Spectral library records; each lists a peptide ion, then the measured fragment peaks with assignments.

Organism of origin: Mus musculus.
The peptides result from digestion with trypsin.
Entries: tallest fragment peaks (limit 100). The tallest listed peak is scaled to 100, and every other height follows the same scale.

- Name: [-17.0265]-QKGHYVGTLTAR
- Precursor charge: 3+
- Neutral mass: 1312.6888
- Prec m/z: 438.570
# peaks
930.45 : 8 / 854.40 : 6 (b8+) / 838.46 : 8 / 767.43 : 5 / 719.38 : 6 / 717.43 : 9 (y7+) / 704.35 : 5 / 702.39 : 5
701.39 : 22 / 699.41 : 5 (y7-H2O+) / 682.35 : 56 / 654.36 : 16 / 648.34 : 7 / 633.32 : 9 / 618.36 : 64 (y6+) / 612.39 : 19
611.31 : 30 / 604.33 : 5 / 601.29 : 49 / 600.35 : 14 (y6-H2O+) / 597.28 : 31 (b5+) / 592.28 : 10 / 583.32 : 5 / 574.33 : 5
569.28 : 18 / 561.33 : 11 (y5+) / 561.26 : 5 / 543.78 : 22 / 541.35 : 28 / 535.27 : 31 / 520.24 : 77 / 503.29 : 5
501.30 : 5 / 493.25 : 5 / 491.23 : 5 / 464.23 : 8 / 462.24 : 7 / 461.74 : 5 / 461.28 : 8 / 460.29 : 30 (y4+)
434.21 : 46 (b4+) / 433.20 : 11 / 432.23 : 5 (y8-NH3++) / 428.26 : 62 / 419.73 : 5 / 406.22 : 22 (a4+) / 385.21 : 7 / 358.15 : 6 (int GHY)
357.23 : 17 / 347.20 : 61 (y3+) / 341.68 : 6 / 334.68 : 30 / 330.18 : 6 (y3-NH3+) / 315.20 : 5 / 313.13 : 7 / 304.16 : 29
303.18 : 5 / 300.67 : 5 (y6-H2O++) / 299.14 : 9 (b5++) / 285.14 : 15 / 251.15 : 7 / 251.10 : 9 / 246.16 : 20 (y2+) / 244.14 : 5
240.13 : 5 (b2+) / 235.14 : 8 / 230.11 : 8 / 226.15 : 6 / 218.15 : 5 / 217.61 : 5 (b4++) / 217.08 : 5 / 215.14 : 5
212.10 : 37 / 201.12 : 5 / 200.14 : 17 / 195.09 : 7 / 189.09 : 9 / 187.14 : 9 / 185.13 : 10 / 183.11 : 7
175.12 : 57 (y1+) / 167.08 : 5 / 166.06 : 9 / 159.08 : 11 / 158.09 : 12 (y1-NH3+) / 157.13 : 24 / 155.12 : 5 / 147.11 : 16
141.07 : 16 / 136.08 : 100 (imm Y) / 131.08 : 14 / 130.09 : 12 / 129.10 : 39 / 120.08 : 14 / 116.07 : 6 / 113.07 : 8
112.09 : 6 (imm R-NH3) / 110.07 : 29 (imm H) / 104.05 : 13 / 102.06 : 13
Estimated probability: 99%

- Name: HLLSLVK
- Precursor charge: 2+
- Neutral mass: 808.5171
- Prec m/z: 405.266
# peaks
816.45 : 3 / 815.45 : 2 / 695.42 : 7 / 672.46 : 15 (y6+) / 663.42 : 6 (b6+) / 653.39 : 3 / 645.41 : 2 (b6-H2O+) / 635.42 : 3 (a6+)
623.35 : 4 / 594.37 : 4 / 582.29 : 3 / 567.30 : 2 / 564.35 : 22 (b5+) / 559.38 : 19 (y5+) / 552.31 : 14 / 550.34 : 3
547.30 : 9 / 546.34 : 25 (b5-H2O+) / 536.35 : 11 (a5+) / 534.31 : 2 / 518.34 : 3 / 515.33 : 3 / 451.27 : 23 (b4+) / 446.30 : 6 (y4+)
435.22 : 4 / 433.26 : 19 (b4-H2O+) / 413.27 : 3 (int LSLV) / 409.28 : 3 / 402.24 : 5 / 389.25 : 5 / 388.18 : 3 / 387.20 : 4
385.28 : 2 / 364.23 : 11 (b3+) / 359.26 : 3 (y3+) / 350.22 : 2 / 346.22 : 11 (b3-H2O+) / 338.18 : 8 / 324.17 : 2 / 322.14 : 4
320.17 : 2 / 314.21 : 8 (int LLS) / 296.20 : 12 (int LLS-H2O) / 295.65 : 3 / 292.13 : 8 / 288.20 : 3 / 276.17 : 6 / 274.12 : 9
260.20 : 5 / 257.09 : 3 / 251.15 : 49 (b2+) / 246.18 : 16 (y2+) / 246.13 : 5 / 240.10 : 5 / 235.14 : 6 / 235.11 : 2
234.12 : 3 / 228.17 : 3 (y2-H2O+) / 226.15 : 3 / 223.16 : 39 (a2+) / 215.14 : 3 (y4-NH3++) / 212.10 : 4 / 210.02 : 4 / 204.13 : 3
201.12 : 8 (int LS) / 199.18 : 8 / 197.13 : 4 / 196.14 : 3 / 187.14 : 5 / 187.07 : 3 / 185.16 : 3 / 183.15 : 4
183.11 : 8 (int LS-H2O) / 178.13 : 6 / 175.12 : 28 / 173.13 : 4 (int LS-CO) / 169.06 : 2 / 166.06 : 3 / 159.11 : 3 / 159.09 : 4
159.08 : 4 / 158.09 : 6 / 157.13 : 4 / 155.08 : 2 / 147.11 : 59 (y1+) / 143.12 : 3 / 142.12 : 3 / 138.07 : 5
136.08 : 28 / 131.12 : 7 / 131.08 : 3 / 130.09 : 49 (y1-NH3+) / 130.06 : 3 / 129.10 : 57 (y1-H2O+) / 120.08 : 28 / 115.09 : 4
112.09 : 2 / 110.07 : 100 (imm H) / 102.06 : 4 / 101.07 : 3
Estimated probability: 99%

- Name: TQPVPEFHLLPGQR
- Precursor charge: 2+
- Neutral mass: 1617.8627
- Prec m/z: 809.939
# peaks
1389.76 : 44 (y12+) / 1373.73 : 1 / 1372.75 : 2 (y12-NH3+) / 1292.70 : 5 (y11+) / 1249.56 : 1 / 1193.64 : 100 (y10+) / 1176.62 : 3 (y10-NH3+) / 1163.62 : 1
1162.63 : 2 (b10+) / 1097.57 : 3 / 1096.58 : 4 (y9+) / 1049.54 : 2 (b9+) / 1020.52 : 1 / 1019.53 : 1 / 1007.49 : 4 / 967.55 : 10 (y8+)
934.50 : 1 / 933.51 : 3 / 931.46 : 1 / 820.48 : 16 (y7+) / 800.93 : 2 (precursor-H2O++) / 792.42 : 1 / 750.90 : 4 (y13-NH3++) / 750.41 : 2 (y13-H2O++)
739.38 : 1 / 737.40 : 12 (int PEFHLL) / 707.35 : 3 (int PVPEFH) / 703.33 : 1 / 695.89 : 18 (y12++ M+1) / 695.38 : 15 (y12++) / 683.42 : 14 (y6+) / 647.36 : 3 (y11++ M+1)
646.86 : 3 (y11++) / 624.31 : 10 (int PEFHL) / 597.32 : 73 (y10++) / 596.32 : 3 / 588.81 : 2 (y10-NH3++) / 588.32 : 2 (y10-H2O++) / 579.31 : 3 / 570.34 : 17 (y5+)
548.80 : 1 (y9++) / 511.23 : 5 (int PEFH) / 484.28 : 7 (y8++) / 483.24 : 3 / 457.25 : 36 (y4+) / 442.17 : 2 / 440.22 : 4 (y4-NH3+) / 426.23 : 7 (b4+)
423.22 : 2 (int PVPE) / 410.74 : 3 (y7++) / 409.21 : 2 (b4-NH3+) / 408.22 : 3 (b4-H2O+) / 398.24 : 5 (a4+) / 381.21 : 1 / 374.17 : 5 (int PEF) / 360.20 : 2 (y3+)
327.17 : 15 (b3+) / 325.19 : 2 (int QPV) / 309.15 : 2 (b3-H2O+) / 302.17 : 2 / 285.13 : 2 (int FH) / 284.16 : 4 / 283.14 : 1 (int PGQ) / 257.14 : 1 (int FH-CO)
251.15 : 2 (int HL) / 230.11 : 86 (b2+) / 228.13 : 1 / 227.10 : 6 (int PE) / 223.15 : 1 (int HL-CO) / 215.14 : 1 / 213.09 : 2 (b2-NH3+) / 212.10 : 6 (b2-H2O+)
210.02 : 1 / 202.12 : 6 (a2+) / 201.12 : 3 / 200.14 : 2 / 199.11 : 3 (int PE-CO) / 197.13 : 12 (int PV) / 195.08 : 18 / 186.09 : 2 (int GQ)
185.09 : 1 / 183.11 : 2 / 178.05 : 2 / 175.12 : 7 (y1+) / 173.13 : 1 / 171.11 : 1 / 169.13 : 33 (int PV-CO) / 169.12 : 2
159.09 : 2 / 157.11 : 1 (y1-H2O+) / 147.11 : 2 / 136.08 : 3 / 129.10 : 5 / 129.07 : 2 / 120.08 : 3 (imm F) / 119.08 : 38
115.09 : 1 / 110.07 : 4 (imm H) / 102.06 : 1 (imm E) / 101.07 : 2 (imm Q)
Estimated probability: 99%